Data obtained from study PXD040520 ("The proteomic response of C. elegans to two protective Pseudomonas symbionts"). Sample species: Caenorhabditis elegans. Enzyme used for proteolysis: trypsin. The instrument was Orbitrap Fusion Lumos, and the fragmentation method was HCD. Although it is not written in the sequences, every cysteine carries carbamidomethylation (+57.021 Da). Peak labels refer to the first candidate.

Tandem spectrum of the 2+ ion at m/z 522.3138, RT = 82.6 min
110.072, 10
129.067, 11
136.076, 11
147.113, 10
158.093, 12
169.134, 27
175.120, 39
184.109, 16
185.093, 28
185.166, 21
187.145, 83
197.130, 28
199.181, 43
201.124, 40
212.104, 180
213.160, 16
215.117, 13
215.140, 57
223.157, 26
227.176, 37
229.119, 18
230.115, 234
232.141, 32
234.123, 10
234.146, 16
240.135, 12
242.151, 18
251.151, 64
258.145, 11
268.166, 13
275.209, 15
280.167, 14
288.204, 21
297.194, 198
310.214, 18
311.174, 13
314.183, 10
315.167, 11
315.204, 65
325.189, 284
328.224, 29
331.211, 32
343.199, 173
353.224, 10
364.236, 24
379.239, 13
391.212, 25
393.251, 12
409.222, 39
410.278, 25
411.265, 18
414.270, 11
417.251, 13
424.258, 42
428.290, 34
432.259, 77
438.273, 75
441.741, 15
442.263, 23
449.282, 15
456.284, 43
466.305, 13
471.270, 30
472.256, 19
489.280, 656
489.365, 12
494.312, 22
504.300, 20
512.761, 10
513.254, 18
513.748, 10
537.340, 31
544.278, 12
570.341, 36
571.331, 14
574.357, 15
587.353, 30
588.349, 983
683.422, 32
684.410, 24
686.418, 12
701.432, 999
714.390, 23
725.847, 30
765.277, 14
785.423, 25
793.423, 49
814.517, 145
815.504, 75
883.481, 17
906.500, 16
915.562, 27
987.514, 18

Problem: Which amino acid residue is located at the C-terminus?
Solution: R, arginine.

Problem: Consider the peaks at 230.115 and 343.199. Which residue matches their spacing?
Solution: The step is 113.084; leucine or isoleucine (L/I) has residue mass 113.084 and matches it.

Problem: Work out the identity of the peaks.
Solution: 175.12 -> y1 +R, 232.14 -> y2 +G, 331.21 -> y3 +V, 432.26 -> y4 +T, 489.28 -> y5 +G, 588.35 -> y6 +V, 701.43 -> y7 +I, 814.52 -> y8 +I, 915.56 -> y9 +T, 129.07 -> b2 +GA, 230.12 -> b3 +T, 343.20 -> b4 +I, 456.28 -> b5 +I, 158.09 -> y1-17, 215.12 -> y2-17, 314.18 -> y3-17, 471.27 -> y5-18, 472.26 -> y5-17, 570.34 -> y6-18, 683.42 -> y7-18, 684.41 -> y7-17, 449.28 -> y9-18^2, 212.10 -> b3-18, 325.19 -> b4-18, 438.27 -> b5-18, 537.34 -> b6-18, 315.20 -> a4, 428.29 -> a5, 185.17 -> internal IV-28, 187.15 -> internal TI-28, 197.13 -> internal TI-18, 199.18 -> internal II-28, 201.12 -> internal TV, 213.16 -> internal IV, 215.14 -> internal TI, 227.18 -> internal II, 240.14 -> internal VGT-18, 258.15 -> internal VGT, 310.21 -> internal TII-18, 315.17 -> internal GTVG, 328.22 -> internal TII

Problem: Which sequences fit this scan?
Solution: GATIIVGTVGR
Estimated confidence: secure, 99%